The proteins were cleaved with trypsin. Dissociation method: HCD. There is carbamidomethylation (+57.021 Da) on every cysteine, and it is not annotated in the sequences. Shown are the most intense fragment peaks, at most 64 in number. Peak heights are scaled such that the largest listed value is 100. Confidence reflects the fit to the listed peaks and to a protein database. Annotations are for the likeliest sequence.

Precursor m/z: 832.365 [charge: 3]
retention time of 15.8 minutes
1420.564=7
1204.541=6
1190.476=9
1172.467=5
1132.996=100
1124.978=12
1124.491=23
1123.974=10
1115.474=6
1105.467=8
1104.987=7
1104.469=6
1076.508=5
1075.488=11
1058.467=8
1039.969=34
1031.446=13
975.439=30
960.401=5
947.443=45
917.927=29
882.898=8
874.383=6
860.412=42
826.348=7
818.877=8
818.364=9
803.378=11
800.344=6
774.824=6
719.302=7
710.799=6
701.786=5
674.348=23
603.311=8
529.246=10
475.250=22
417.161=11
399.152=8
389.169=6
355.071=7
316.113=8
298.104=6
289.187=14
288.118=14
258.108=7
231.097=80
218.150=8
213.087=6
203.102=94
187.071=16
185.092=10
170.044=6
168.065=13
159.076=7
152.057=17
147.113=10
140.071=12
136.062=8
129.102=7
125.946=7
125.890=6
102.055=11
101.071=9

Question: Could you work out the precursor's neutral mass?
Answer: Mass (neutral) 2494.073 Da, computed as (m/z − 1.00728) × 3.

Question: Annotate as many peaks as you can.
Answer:
ion	m/z
y1	147.113
y2	218.150
y3	289.187
y5	475.250
y6	603.311
y7	674.348
y8	803.378
y9	860.412
y10	947.443
y11	1075.488
y12	1204.541
y18++	917.927
y19++	975.439
y20++	1039.969
y22++	1132.996
b2	231.097
b3	288.118
b4	417.161
b13	1420.564
b13++	710.799
b14++	774.824
y1-H2O	129.102
y11-NH3	1058.467
y11-H2O++	529.246
y20-NH3++	1031.446
y22-NH3++	1124.491
b2-H2O	213.087
b4-H2O	399.152
b11-H2O	1172.467
b13-H2O++	701.786
a2	203.102
a4	389.169
int. EG-CO	159.076
int. EG	187.071
int. EQ	258.108
int. EGE-H2O	298.104
int. EGE	316.113
imm. Q	101.071
imm. E	102.055

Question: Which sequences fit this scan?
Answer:
1. TEGEEDAQRSSTEQSGEAQGEAAK 99%

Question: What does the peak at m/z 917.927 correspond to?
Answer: You are looking at y18++ at m/z 917.927, which corresponds to the last 18 residues (AQRSSTEQSGEAQGEAAK), charge 2+.

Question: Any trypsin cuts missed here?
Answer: 1 in total, after R9.

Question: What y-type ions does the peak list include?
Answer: y1, y2, y3, y5, y6, y7, y8, y9, y10, y11, y12, y18, y19, y20 and y22.

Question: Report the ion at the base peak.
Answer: Peak at m/z 1132.996, assigned y22++: the last 22 residues (GEEDAQRSSTEQSGEAQGEAAK), charge 2+.